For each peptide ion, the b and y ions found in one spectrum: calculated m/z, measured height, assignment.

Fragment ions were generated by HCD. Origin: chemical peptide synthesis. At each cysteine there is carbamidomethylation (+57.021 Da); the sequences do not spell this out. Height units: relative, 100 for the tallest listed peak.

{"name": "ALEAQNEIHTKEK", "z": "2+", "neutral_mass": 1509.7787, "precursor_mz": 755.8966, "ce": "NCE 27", "peaks": [[147.113, 10, "y1"], [185.128, 51, "b2"], [276.155, 28, "y2"], [314.171, 42, "b3"], [385.208, 22, "b4"], [404.250, 26, "y3"], [505.298, 32, "y4"], [563.796, 25, "y9(2+)"], [599.315, 81, "y10(2+)"], [642.357, 45, "y5"], [663.836, 100, "y11(2+)"], [682.844, 41, "b12(2+)"], [720.378, 22, "y12(2+)"], [869.436, 11, "b8"], [884.484, 11, "y7"], [998.527, 52, "y8"], [1006.495, 28, "b9"], [1107.543, 9, "b10"], [1126.585, 31, "y9"], [1197.622, 40, "y10"], [1235.638, 21, "b11"], [1326.665, 27, "y11"]]}

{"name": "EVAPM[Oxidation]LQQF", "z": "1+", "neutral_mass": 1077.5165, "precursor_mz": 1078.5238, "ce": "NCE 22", "peaks": [[422.203, 5, "y3"], [535.287, 2, "y4"], [657.328, 10, "b6"], [779.376, 100, "y6"], [785.386, 23, "b7"], [850.413, 32, "y7"], [913.445, 24, "b8"]]}

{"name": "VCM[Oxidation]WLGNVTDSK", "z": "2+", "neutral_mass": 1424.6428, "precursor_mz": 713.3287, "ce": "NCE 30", "peaks": [[147.113, 9, "y1"], [234.145, 26, "y2"], [260.106, 49, "b2"], [349.172, 13, "y3"], [407.142, 24, "b3"], [450.219, 29, "y4"], [510.261, 2, "y9(2+)"], [549.288, 8, "y5"], [583.779, 8, "y10(2+)"], [593.221, 11, "b4"], [663.331, 11, "y6"], [663.794, 32, "y11(2+)"], [706.305, 8, "b5"], [720.352, 100, "y7"], [833.436, 53, "y8"], [1019.516, 59, "y9"], [1166.551, 38, "y10"], [1326.582, 1, "y11"]]}

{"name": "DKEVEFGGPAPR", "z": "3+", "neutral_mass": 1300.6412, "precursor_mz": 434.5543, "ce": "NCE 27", "peaks": [[175.119, 6, "y1"], [220.634, 100, "y4(2+)"], [244.129, 5, "b2"], [249.145, 28, "y5(2+)"], [272.172, 33, "y2"], [277.656, 4, "y6(2+)"], [301.145, 4, "b5(2+)"], [343.209, 35, "y3"], [351.190, 6, "y7(2+)"], [373.172, 10, "b3"], [374.679, 2, "b6(2+)"], [403.190, 3, "b7(2+)"], [440.262, 100, "y4"], [472.240, 17, "b4"], [497.283, 46, "y5"], [554.305, 88, "y6"], [601.283, 46, "b5"], [701.373, 15, "y7"], [748.351, 5, "b6"], [805.373, 3, "b7"], [862.394, 6, "b8"]]}

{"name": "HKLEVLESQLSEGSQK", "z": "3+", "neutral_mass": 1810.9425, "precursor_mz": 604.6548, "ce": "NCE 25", "peaks": [[147.113, 8, "y1"], [266.161, 2, "b2"], [318.153, 3, "y6(2+)"], [360.724, 8, "b6(2+)"], [362.203, 2, "y3"], [374.695, 12, "y7(2+)"], [379.245, 5, "b3"], [419.225, 19, "y4"], [425.245, 18, "b7(2+)"], [438.725, 2, "y8(2+)"], [468.761, 15, "b8(2+)"], [482.241, 9, "y9(2+)"], [508.288, 4, "b4"], [532.790, 37, "b9(2+)"], [546.762, 2, "y10(2+)"], [548.267, 20, "y5"], [589.332, 26, "b10(2+)"], [603.304, 3, "y11(2+)"], [607.356, 15, "b5"], [632.848, 5, "b11(2+)"], [635.299, 100, "y6"], [697.370, 3, "b12(2+)"], [720.440, 16, "b6"], [725.880, 2, "b13(2+)"], [748.384, 68, "y7"], [773.902, 2, "y14(2+)"], [833.426, 4, "b15(2+)"], [849.483, 23, "b7"], [876.442, 10, "y8"], [936.515, 10, "b8"], [963.474, 16, "y9"], [1064.573, 18, "b9"], [1092.517, 5, "y10"], [1177.658, 2, "b10"]]}

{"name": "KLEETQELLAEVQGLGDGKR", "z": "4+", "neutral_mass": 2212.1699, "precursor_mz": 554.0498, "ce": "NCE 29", "peaks": [[175.119, 10, "y1"], [242.186, 3, "b2"], [301.163, 2, "b5(2+)"], [351.698, 3, "y7(2+)"], [360.235, 7, "y3"], [365.193, 3, "b6(2+)"], [371.229, 4, "b3"], [377.204, 3, "y11(3+)"], [414.898, 4, "y12(3+)"], [415.728, 9, "y8(2+)"], [429.714, 13, "b7(2+)"], [465.262, 24, "y9(2+)"], [475.262, 2, "y4"], [486.256, 5, "b8(2+)"], [500.271, 7, "b4"], [529.783, 33, "y10(2+)"], [532.284, 20, "y5"], [538.293, 1, "y15(3+)"], [542.798, 2, "b9(2+)"], [565.302, 100, "y11(2+)"], [601.319, 10, "b5"], [621.844, 81, "y12(2+)"], [645.368, 4, "y6"], [678.386, 22, "y13(2+)"], [702.389, 28, "y7"], [729.378, 15, "b6"], [742.907, 12, "y14(2+)"], [830.448, 17, "y8"], [858.420, 40, "b7"], [929.516, 7, "y9"], [971.504, 18, "b8"], [1058.559, 2, "y10"], [1084.589, 2, "b9"], [1129.596, 2, "y11"]]}

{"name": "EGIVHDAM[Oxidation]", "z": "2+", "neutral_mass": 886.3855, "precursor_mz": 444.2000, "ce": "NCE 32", "peaks": [[166.053, 100, "y1"], [187.071, 15, "b2"], [237.090, 12, "y2"], [352.117, 11, "y3"], [489.176, 52, "y4"], [536.283, 8, "b5"], [588.245, 45, "y5"], [701.329, 7, "y6"], [722.347, 4, "b7"], [758.350, 10, "y7"]]}

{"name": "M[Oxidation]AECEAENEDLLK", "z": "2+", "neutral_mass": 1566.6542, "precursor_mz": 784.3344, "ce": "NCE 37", "peaks": [[147.113, 36, "y1"], [219.080, 100, "b2"], [260.197, 31, "y2"], [348.122, 59, "b3"], [373.281, 24, "y3"], [488.308, 25, "y4"], [508.153, 5, "b4"], [617.350, 16, "y5"], [637.196, 2, "b5"], [708.233, 3, "b6"], [731.393, 25, "y6"], [837.275, 3, "b7"], [860.436, 19, "y7"], [931.473, 34, "y8"], [1060.516, 16, "y9"], [1220.546, 19, "y10"], [1349.589, 8, "y11"], [1420.626, 3, "y12"]]}

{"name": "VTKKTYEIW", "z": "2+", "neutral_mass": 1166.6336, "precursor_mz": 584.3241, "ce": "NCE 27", "peaks": [[201.123, 22, "b2"], [205.097, 100, "y1"], [318.181, 30, "y2"], [329.218, 2, "b3"], [425.737, 11, "b7(2+)"], [447.224, 1, "y3"], [457.313, 6, "b4"], [482.279, 49, "b8(2+)"], [484.266, 12, "y7(2+)"], [534.790, 27, "y8(2+)"], [558.361, 5, "b5"], [610.287, 1, "y4"], [721.424, 6, "b6"], [839.430, 10, "y6"], [850.467, 41, "b7"], [963.551, 73, "b8"], [967.525, 19, "y7"], [1068.572, 7, "y8"]]}

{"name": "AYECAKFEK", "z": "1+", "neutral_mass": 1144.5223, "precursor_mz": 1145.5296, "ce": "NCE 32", "peaks": [[235.108, 10, "b2"], [364.150, 11, "b3"], [423.224, 10, "y3"], [524.181, 22, "b4"], [551.319, 45, "y4"], [595.218, 54, "b5"], [622.356, 29, "y5"], [723.313, 34, "b6"], [782.387, 33, "y6"], [870.381, 100, "b7"], [911.429, 19, "y7"], [999.424, 97, "b8"]]}

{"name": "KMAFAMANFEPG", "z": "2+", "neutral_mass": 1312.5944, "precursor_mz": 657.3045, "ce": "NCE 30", "peaks": [[173.092, 100, "y2"], [331.180, 1, "b3"], [478.248, 1, "b4"], [506.741, 2, "b9(2+)"], [549.285, 4, "b5"], [680.326, 6, "b6"], [751.363, 6, "b7"], [865.406, 11, "b8"], [1012.474, 8, "b9"], [1141.517, 21, "b10"]]}